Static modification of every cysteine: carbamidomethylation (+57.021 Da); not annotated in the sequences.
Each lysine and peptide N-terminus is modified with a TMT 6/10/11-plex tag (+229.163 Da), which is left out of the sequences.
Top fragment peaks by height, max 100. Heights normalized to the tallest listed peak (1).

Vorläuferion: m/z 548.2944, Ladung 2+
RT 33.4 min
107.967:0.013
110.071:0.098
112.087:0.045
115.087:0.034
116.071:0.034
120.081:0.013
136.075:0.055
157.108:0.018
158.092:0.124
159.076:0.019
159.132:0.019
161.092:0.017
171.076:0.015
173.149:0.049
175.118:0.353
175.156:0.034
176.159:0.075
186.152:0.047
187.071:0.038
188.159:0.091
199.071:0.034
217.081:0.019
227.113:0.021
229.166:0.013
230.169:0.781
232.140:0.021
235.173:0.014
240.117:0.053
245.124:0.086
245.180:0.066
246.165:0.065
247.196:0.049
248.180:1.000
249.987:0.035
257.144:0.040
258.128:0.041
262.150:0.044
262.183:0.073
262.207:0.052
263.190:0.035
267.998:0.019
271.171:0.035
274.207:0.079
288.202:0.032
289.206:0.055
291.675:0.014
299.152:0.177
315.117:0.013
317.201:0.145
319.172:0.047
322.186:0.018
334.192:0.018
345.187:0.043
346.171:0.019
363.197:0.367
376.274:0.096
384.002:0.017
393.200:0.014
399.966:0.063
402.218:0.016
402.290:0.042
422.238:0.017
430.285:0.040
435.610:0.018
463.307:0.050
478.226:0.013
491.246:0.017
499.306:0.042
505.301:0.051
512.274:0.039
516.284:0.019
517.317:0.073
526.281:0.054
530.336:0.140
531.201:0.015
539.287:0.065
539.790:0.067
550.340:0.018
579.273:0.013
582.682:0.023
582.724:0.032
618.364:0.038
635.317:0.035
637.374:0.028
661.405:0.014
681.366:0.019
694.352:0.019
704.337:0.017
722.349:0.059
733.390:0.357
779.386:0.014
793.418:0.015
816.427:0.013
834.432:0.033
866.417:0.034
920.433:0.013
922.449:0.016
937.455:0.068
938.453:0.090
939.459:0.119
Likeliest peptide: SLSTDTSR
Posterior probability: 99%
Formula: C41[13C]4H79N12[15N]O18; Calculated mass: 1094.5771 Da; Precursor error: -2.6 ppm; Explained intensity: 42%; Bond coverage: 7 of 7; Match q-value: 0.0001; Organism: Mus musculus; Order not fixed by the main ion series: none
Labelled peaks:
ion	m/z
y1	175.118
y2	262.150
y3	363.197
y4	478.226
y5	579.273
y7	779.386
b1	317.201
b2	430.285
b3	517.317
b4	618.364
b5	733.390
b6	834.432
y1-H2O	157.108
y1-NH3	158.092
y2-NH3	245.124
y3-H2O	345.187
y3-NH3	346.171
b3-H2O	499.306
b6-H2O	816.427
a1	289.206
a2	402.290
precursor-H2O^2	539.287
R-NH3 immonium	112.087
tag ion	230.169
precursor-H2O^2 13C	539.790

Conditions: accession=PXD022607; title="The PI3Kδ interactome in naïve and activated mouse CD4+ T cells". Taxon: Mus musculus. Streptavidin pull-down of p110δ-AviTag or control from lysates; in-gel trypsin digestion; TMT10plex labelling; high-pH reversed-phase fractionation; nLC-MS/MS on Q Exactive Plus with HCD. Recorded for this sample: material: CD4+ T cell blasts; extract: streptavidin affinity purification; mixed: p110δ-AviTag vs control pull-down, unstimulated vs TCR-stimulated. The protein sample was treated with trypsin for digestion. Acquisition: HCD on Q Exactive Plus.